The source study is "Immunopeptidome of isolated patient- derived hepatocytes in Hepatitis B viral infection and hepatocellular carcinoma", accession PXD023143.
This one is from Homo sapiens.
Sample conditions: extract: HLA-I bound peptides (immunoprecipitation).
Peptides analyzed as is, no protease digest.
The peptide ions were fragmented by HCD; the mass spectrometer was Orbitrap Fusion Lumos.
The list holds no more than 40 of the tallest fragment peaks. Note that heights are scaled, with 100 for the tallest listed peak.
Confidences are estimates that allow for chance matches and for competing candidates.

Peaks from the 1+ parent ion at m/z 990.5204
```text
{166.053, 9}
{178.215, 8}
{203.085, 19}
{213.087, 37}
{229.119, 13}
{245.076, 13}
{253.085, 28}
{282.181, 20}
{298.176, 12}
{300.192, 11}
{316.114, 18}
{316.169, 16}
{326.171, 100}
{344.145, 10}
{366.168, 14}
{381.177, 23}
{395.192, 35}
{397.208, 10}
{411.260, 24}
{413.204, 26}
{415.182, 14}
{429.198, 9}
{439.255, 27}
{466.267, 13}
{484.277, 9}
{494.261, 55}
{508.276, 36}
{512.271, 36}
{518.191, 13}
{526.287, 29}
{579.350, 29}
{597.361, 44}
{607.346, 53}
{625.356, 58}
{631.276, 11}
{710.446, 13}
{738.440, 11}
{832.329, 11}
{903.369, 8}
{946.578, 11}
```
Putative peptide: LPDLSVISM[+15.9949]
Estimated confidence: 90%
Alternatives: PDLSVISM[+15.9949]L, 5%
More than one peptide fits the precursor and some of the fragments.
Chemical formula: C43H75N9O15S
Monoisotopic mass: 989.5103 Da
Matched intensity: 64%
Bond coverage: 6 of 8
Source protein: Zinc finger protein 880 (ZNF880, Q6PDB4)
Species: Homo sapiens
Explained peaks for the first candidate: y1 +M[+15.9949] = 166.053; y2 +S = 253.085; y3 +I = 366.168; b3 +LPD = 326.171; b4 +L = 439.255; b5 +S = 526.287; b6 +V = 625.356; b7 +I = 738.440; b5-H2O = 508.276; b6-H2O = 607.346; a3 = 298.176; a4 = 411.260; a6 = 597.361; a7 = 710.446; PD internal = 213.087; DL internal = 229.119; LSV-H2O internal = 282.181; LSV internal = 300.192; PDLS internal = 413.204; PDLSV internal = 512.271